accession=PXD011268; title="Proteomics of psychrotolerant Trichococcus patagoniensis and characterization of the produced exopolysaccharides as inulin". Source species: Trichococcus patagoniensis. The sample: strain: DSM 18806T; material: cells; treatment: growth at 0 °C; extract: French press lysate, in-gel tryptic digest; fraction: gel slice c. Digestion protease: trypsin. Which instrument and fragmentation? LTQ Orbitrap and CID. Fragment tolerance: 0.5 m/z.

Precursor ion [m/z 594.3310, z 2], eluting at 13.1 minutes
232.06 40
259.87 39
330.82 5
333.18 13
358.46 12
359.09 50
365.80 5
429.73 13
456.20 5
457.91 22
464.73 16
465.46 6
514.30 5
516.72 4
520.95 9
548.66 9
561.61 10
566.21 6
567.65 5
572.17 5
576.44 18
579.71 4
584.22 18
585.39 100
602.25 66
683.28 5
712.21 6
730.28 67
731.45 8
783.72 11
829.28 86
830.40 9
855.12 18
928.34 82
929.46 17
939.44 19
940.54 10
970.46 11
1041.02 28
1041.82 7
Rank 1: C[Carbamidomethyl]VVVKPGDSVK [near certain]
Modified residues: carbamidomethylation on C1
Formula: C51H90N14O16S
Precursor error: +8.0 ppm
Protein's organism: Trichococcus patagoniensis
Order not shown by the fragments: G7-D8, S9-K11
Ions assigned: a2 (232.06), b2 (259.87), a3 (330.82), y3 (333.18), b3 (359.09), y7²⁺ (365.80), b4 (457.91), y9²⁺ (464.73), y10²⁺ (514.30), y6-H2O (584.22), parent-H2O²⁺ (585.39), y6 (602.25), b6 (683.28), y7 (730.28), y7 13C (731.45), y8 (829.28), y8 13C (830.40), b8 (855.12), y9 (928.34), y9 13C (929.46)